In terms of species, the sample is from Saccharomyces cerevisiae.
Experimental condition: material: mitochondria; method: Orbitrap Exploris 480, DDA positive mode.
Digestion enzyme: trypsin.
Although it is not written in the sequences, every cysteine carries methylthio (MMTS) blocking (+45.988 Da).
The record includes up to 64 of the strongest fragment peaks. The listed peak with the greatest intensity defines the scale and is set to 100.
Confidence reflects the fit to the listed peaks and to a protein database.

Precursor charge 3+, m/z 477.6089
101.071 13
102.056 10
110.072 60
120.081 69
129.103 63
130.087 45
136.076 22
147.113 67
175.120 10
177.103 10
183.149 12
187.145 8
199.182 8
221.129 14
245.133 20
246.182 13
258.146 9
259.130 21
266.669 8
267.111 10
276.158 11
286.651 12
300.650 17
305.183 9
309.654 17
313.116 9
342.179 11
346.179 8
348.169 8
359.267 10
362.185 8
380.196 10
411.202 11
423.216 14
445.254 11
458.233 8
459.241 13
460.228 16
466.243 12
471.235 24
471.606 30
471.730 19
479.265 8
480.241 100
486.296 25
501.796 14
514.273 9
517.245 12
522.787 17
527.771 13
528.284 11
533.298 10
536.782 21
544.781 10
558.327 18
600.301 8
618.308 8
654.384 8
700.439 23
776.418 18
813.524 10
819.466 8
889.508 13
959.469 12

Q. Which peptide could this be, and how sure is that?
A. HELHTLNNILVK - secure, 99%

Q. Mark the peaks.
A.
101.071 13 ?
102.056 10 Imm-E
110.072 60 Imm-H
120.081 69 ?
129.103 63 y1-H2O
130.087 45 y1-NH3
136.076 22 ?
147.113 67 y1
175.120 10 ?
177.103 10 ?
183.149 12 ?
187.145 8 ?
199.182 8 ?
221.129 14 ?
245.133 20 ?
246.182 13 y2
258.146 9 ?
259.130 21 b4 2+
266.669 8 ?
267.111 10 b2
276.158 11 ?
286.651 12 ?
300.650 17 b5-H2O 2+
305.183 9 ?
309.654 17 b5 2+
313.116 9 ?
342.179 11 internal LNN
346.179 8 ?
348.169 8 ?
359.267 10 y3
362.185 8 b3-H2O
380.196 10 b3
411.202 11 ?
423.216 14 b7 2+
445.254 11 ?
458.233 8 ?
459.241 13 ?
460.228 16 ?
466.243 12 internal HTLN
471.235 24 b8-H2O 2+
471.606 30 parent-H2O 3+
471.730 19 b8-NH3 2+
479.265 8 ?
480.241 100 b8 2+
486.296 25 ?
501.796 14 ?
514.273 9 ?
517.245 12 b4
522.787 17 ?
527.771 13 b9-H2O 2+
528.284 11 ?
533.298 10 ?
536.782 21 b9 2+
544.781 10 ?
558.327 18 ?
600.301 8 ?
618.308 8 b5
654.384 8 ?
700.439 23 y6
776.418 18 ?
813.524 10 y7
819.466 8 ?
889.508 13 ?
959.469 12 b8
Further peaks fit a co-eluting peptide: QSNVLLDKDITGK (3+, m/z 477.60): y3 305.183, y5 533.298, y7 776.418, y8 889.508